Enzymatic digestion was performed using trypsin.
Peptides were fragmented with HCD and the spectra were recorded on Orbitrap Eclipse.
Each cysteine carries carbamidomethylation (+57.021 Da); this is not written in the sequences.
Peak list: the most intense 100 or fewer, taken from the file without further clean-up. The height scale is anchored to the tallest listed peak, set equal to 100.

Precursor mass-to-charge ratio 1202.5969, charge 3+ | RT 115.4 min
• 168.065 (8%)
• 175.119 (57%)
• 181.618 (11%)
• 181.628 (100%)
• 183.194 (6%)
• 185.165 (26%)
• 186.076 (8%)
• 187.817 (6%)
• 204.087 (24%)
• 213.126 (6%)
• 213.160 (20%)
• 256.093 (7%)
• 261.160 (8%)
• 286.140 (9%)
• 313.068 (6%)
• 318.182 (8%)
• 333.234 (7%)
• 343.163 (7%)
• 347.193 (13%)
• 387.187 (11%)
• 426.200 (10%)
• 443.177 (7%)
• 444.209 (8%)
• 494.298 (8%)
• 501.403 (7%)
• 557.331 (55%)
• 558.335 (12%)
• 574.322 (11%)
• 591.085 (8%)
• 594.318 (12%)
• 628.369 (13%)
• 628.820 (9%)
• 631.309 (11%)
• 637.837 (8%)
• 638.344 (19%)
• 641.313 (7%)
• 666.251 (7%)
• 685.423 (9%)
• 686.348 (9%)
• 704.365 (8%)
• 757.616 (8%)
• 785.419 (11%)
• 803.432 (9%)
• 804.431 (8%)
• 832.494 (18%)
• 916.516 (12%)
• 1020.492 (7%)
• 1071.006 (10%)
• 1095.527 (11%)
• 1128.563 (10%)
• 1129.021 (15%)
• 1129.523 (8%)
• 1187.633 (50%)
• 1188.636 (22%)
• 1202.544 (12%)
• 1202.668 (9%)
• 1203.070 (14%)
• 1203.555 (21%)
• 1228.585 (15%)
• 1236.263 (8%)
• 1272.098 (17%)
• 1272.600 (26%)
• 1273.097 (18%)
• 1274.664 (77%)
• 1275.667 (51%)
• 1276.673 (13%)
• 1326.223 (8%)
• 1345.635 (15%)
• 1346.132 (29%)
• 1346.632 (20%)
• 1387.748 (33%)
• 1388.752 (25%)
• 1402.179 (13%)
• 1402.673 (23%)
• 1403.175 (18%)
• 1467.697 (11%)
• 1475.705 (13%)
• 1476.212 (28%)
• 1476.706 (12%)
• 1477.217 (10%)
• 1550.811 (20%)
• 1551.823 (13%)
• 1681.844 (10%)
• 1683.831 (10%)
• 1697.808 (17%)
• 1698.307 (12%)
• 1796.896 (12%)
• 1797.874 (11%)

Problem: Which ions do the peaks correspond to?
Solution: a(2) (185.17), b(2) (213.16), internal LF (261.16), internal DGL (286.14), internal GLF (318.18), y(3) (347.19), internal LGTD (387.19), internal SPEE (443.18), y(5) (557.33), y(5)+i (558.34), y(10)(2+) (594.32), internal PEEFK (631.31), y(11)(2+) (637.84), y(6) (685.42), b(8)-H2O (785.42), b(8) (803.43), b(8)+i (804.43), y(7) (832.49), b(9) (916.52), y(17)(2+) (1020.49), y(18)(2+) (1071.01), y(10) (1187.63), y(10)+i (1188.64), y(21)(2+) (1228.59), y(22)(2+) (1272.10), y(22)(2+)+i (1272.60), y(22)(2+)+2i (1273.10), y(11) (1274.66), y(11)+i (1275.67), y(11)+2i (1276.67), y(23)(2+) (1345.64), y(23)(2+)+i (1346.13), y(23)(2+)+2i (1346.63), y(12) (1387.75), y(12)+i (1388.75), y(24)(2+) (1402.18), y(24)(2+)+i (1402.67), y(24)(2+)+2i (1403.18), y(25)(2+) (1475.71), y(25)(2+)+i (1476.21), y(25)(2+)+2i (1476.71), y(25)(2+)+3i (1477.22), y(13) (1550.81), y(13)+i (1551.82), b(16) (1681.84), y(15) (1796.90)

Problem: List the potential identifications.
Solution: VLGTDGLFLFSSLDTDQDMYISPEEFKPIAEK (confident, 99%)

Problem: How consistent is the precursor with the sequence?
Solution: The error is +4.3 ppm, given a calculated m/z of 1202.5918.